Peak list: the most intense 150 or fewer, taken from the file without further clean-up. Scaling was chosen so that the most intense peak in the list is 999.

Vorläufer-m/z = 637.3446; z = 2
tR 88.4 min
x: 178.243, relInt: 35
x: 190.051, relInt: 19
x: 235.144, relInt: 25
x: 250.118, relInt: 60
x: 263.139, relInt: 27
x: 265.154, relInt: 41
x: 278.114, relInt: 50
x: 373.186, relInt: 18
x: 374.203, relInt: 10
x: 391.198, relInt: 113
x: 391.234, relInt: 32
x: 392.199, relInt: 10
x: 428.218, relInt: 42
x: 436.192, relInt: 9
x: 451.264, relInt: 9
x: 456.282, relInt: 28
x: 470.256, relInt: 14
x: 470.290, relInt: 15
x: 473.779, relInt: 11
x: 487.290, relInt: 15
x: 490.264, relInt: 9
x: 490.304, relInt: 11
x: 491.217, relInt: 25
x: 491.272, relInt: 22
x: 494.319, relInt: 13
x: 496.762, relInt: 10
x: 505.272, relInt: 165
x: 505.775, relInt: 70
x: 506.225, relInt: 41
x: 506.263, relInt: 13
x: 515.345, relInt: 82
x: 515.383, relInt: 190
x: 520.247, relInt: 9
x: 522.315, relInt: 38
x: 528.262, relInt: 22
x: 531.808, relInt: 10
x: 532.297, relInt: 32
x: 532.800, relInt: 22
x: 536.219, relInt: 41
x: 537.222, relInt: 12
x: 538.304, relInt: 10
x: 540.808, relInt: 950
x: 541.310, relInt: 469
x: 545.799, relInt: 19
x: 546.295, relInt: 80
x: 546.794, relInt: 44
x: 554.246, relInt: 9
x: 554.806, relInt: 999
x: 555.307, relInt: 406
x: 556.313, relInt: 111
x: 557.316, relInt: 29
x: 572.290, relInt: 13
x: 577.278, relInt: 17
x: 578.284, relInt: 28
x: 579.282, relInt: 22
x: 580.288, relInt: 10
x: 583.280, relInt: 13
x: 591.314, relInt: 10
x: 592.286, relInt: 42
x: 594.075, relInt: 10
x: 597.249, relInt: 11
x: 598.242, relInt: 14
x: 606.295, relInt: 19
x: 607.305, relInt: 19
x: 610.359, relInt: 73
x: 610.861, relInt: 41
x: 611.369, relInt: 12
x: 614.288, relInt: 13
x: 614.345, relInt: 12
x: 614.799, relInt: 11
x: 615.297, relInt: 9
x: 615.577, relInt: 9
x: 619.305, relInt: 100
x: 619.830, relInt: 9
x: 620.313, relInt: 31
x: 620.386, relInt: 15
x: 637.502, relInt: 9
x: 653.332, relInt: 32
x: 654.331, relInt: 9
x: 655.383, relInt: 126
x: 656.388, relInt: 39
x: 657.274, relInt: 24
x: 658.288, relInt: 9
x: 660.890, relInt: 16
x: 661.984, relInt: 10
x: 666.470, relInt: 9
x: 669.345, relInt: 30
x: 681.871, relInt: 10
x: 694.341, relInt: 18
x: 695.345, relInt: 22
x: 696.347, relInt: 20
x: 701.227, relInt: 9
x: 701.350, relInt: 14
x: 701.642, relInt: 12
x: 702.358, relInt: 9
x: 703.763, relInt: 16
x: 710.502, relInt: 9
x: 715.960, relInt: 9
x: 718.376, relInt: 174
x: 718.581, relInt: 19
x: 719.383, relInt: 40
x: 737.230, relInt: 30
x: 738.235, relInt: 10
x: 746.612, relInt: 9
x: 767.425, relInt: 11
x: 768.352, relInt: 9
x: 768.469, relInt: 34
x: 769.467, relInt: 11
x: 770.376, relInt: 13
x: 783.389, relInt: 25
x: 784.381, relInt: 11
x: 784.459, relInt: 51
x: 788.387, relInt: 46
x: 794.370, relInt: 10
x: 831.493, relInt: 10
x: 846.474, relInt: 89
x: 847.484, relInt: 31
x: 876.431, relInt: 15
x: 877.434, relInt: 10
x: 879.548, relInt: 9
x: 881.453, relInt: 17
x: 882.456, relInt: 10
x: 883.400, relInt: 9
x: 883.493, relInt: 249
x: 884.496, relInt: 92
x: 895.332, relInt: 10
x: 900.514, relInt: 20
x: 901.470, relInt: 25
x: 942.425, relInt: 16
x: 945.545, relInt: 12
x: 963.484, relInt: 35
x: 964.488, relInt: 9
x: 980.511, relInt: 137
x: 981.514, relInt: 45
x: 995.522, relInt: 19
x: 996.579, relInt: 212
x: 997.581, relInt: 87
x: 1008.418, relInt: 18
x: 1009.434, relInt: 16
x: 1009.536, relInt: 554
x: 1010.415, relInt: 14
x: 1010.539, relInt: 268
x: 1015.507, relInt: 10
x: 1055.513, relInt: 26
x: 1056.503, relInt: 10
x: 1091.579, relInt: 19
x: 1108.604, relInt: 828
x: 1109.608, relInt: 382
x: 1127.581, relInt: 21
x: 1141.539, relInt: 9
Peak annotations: y2 +VF 265.154, y3 +Y 428.218, y5 +VK 655.383, y6 +I 768.469, y7 +D 883.493, y8 +I 996.579, b2 +NY 278.114, b3 +I 391.198, b4 +D 506.225, b5 +I 619.305, b6 +V 718.376, b7 +K 846.474, b8 +Y 1009.536, b8^2 505.272, b9 +V 1108.604, b9^2 554.806, y4-H2O 538.304, b3-H2O 373.186, b6-NH3 701.350, b8-NH3^2 496.762, b9-NH3 1091.579, b9-H2O^2 545.799, b9-NH3^2 546.295, a2 250.118, a5 591.314, int. YV-CO 235.144, int. YV 263.139, int. VKY 391.234, int. DIVK 456.282, int. VKYV 490.304, b3 isotope 392.199, b8^2 isotope 505.775, b9-NH3^2 isotope 546.794, b9^2 isotope 555.307, b5 isotope 620.313, y5 isotope 656.388, b6-NH3 isotope 702.358, b6 isotope 719.383, y6 isotope 769.467, b7 isotope 847.484, y7 isotope 884.496, y8 isotope 997.581, b8 isotope 1010.539, b9 isotope 1109.608
Leading candidate: NYIDIVKYVF
Chance of being right: 0.99
Modifications: none; Calculated mass: 1272.6754 Da; Precursor mass error: -0.6 ppm; Explained intensity: 61%; Cleavages seen: 8 of 9; Protein: Polynucleotide 5'-hydroxyl-kinase NOL9 (NOL9, Q5SY16); Position in protein: 385-394; Residues whose order the peaks leave open: N1-Y2

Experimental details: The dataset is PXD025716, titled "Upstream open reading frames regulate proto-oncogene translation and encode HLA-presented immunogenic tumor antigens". The sample was sourced from Homo sapiens. Conditions of this sample: material: CD34-enriched hematopoietic progenitor cells from mobilized blood; clinical group: benign (no hematological malignancy); extract: HLA class I peptides (W6/32 immunoaffinity); method: nano-LC-MS/MS, Orbitrap Fusion Lumos, CID, positive. No protease was added before measurement. The spectra were recorded with CID fragmentation.